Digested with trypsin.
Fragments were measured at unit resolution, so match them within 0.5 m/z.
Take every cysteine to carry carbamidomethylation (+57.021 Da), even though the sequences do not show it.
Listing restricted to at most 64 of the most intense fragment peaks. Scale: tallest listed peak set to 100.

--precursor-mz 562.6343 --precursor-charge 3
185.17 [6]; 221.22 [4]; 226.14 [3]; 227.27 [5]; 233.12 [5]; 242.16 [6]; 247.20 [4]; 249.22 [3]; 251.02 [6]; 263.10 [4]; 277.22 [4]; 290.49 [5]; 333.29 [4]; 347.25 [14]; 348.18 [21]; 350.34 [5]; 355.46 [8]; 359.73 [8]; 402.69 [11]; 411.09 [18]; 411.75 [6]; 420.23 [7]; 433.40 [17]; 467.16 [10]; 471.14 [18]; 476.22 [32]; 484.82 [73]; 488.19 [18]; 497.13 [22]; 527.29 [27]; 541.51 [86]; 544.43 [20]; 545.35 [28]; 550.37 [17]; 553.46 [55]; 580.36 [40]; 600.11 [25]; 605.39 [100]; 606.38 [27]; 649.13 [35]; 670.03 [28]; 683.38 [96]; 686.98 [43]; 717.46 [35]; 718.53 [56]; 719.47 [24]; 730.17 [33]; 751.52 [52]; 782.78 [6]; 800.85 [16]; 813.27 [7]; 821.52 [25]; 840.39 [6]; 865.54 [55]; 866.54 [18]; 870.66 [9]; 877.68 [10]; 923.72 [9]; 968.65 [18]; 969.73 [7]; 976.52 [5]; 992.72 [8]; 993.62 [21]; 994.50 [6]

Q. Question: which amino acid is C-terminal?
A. Arginine, written R.

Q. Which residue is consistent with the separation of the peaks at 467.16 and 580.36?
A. The match is leucine or isoleucine (L/I): gap 113.20, residue mass 113.08.

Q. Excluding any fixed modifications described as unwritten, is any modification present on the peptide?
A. Yes, modified as follows: a heavy SILAC label on R1 and a heavy SILAC label on R13.

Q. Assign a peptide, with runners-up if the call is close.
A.
* R(+10)DGQILQFIEQYR(+10) [very high, 99%]

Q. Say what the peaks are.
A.
185.17 → y1
347.25 → b6(2+)
348.18 → y2
359.73 → y5(2+)
433.40 → y6(2+)
467.16 → b4
476.22 → y3
484.82 → b8(2+)
497.13 → y7(2+)
541.51 → b9(2+)
580.36 → b5
605.39 → y4
606.38 → y4+i
670.03 → b11(2+)
718.53 → y5
719.47 → y5+i
751.52 → b12(2+)
821.52 → b7
865.54 → y6
866.54 → y6+i
968.65 → b8
969.73 → b8+i
976.52 → y7-NH3
993.62 → y7
994.50 → y7+i